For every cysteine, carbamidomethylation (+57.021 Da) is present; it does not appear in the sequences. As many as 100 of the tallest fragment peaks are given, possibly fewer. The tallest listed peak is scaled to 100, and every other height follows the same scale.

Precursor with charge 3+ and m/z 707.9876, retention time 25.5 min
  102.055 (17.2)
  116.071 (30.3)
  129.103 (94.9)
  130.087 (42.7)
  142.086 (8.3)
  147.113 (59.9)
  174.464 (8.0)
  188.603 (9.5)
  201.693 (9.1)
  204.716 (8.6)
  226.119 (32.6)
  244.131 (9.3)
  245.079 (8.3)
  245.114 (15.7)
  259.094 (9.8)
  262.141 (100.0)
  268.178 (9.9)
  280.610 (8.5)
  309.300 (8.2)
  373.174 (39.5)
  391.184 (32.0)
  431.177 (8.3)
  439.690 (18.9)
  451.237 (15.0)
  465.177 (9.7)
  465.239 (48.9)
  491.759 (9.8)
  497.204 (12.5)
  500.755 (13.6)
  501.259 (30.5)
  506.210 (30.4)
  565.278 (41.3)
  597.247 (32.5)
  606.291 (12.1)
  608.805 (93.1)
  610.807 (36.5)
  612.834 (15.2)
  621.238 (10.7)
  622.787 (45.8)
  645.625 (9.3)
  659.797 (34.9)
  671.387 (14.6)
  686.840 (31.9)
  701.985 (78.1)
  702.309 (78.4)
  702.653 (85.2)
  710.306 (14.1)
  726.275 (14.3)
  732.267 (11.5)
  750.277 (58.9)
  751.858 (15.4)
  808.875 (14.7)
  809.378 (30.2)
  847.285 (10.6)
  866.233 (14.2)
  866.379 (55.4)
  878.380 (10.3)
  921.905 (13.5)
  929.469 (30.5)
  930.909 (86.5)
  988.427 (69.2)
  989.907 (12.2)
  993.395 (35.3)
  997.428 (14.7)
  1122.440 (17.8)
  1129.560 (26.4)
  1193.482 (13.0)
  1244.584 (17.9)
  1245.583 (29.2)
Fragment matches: y1+ = 147.113, y2+ = 262.141, y3+ = 391.184, y4+ = 506.210, y5+ = 621.238, y6+ = 750.277, y7+ = 878.380, y7++ = 439.690, y8+ = 993.395, y8++ = 497.204, y9+ = 1122.440, y10+ = 1193.482, y10++ = 597.247, y12++ = 726.275, y16++ = 997.428, b5+ = 671.387, b7+ = 929.469, b7++ = 465.239, b8++ = 500.755, b9+ = 1129.560, b9++ = 565.278, b10+ = 1244.584, b10++ = 622.787, b11++ = 686.840, b13++ = 808.875, b14++ = 866.379, b15++ = 930.909, b16++ = 988.427, y1-H2O+ = 129.103, y1-NH3+ = 130.087, y2-H2O+ = 244.131, y2-NH3+ = 245.114, y3-H2O+ = 373.174, y6-H2O+ = 732.267, y7-NH3++ = 431.177, b2-NH3+ = 268.178, b8-H2O++ = 491.759, b15-H2O++ = 921.905, precursor-H2O+++ = 701.985, precursor-NH3+++ = 702.309, internal ED = 245.079, internal EE = 259.094, E immonium = 102.055
Candidates:
1) KRKEEEEAEDKEDDEDK | 0.99
Molecular formula: C84H136N24O40; Precursor error: +3.0 ppm; Share of listed intensity explained: 70%; Observed mass: 2120.941 Da

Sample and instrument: Species sampled: Homo sapiens. Sample conditions: material: cultured cells; method: SILAC triplex (light, medium, heavy), Q Exactive HCD DDA; mixed cell types: embryonic stem cells, embryonic stem cell-derived MSC, bone marrow-derived MSC; extract: cytosolic protein fraction; fraction: 1. The sample was digested using trypsin. How were the ions fragmented? By HCD.